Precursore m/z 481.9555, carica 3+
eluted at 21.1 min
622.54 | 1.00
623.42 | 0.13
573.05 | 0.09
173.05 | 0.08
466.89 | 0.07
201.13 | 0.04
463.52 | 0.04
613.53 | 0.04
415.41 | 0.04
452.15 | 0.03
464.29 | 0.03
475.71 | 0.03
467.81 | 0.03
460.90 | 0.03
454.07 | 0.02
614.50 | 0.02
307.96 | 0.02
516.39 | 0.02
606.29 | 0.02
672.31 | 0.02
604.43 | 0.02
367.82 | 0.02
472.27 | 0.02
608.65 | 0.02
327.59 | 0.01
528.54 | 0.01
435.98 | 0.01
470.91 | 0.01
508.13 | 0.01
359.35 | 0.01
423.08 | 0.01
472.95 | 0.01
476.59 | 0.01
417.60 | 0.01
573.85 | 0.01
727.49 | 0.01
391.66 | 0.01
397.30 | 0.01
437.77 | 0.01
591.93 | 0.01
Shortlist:
1. TVVIKGEVNK(+57.02)TAK: 0.65
Precursor neutral mass: 1442.845 Da
Peak labels:
mz,ion
173.05,a2
452.15,y8++
573.05,y10++
622.54,y11++

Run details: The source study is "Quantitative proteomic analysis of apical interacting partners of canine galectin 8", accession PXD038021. This sample is of Canis lupus familiaris origin. Conditions of this sample: treatment: GST-galectin 8 pull-down; extract: apical biotinylation and two-step affinity purification. Digestion of the proteins employed trypsin. These are CID spectra acquired on LTQ Orbitrap Elite. Fragment masses are of low resolution, good to about 0.5 m/z.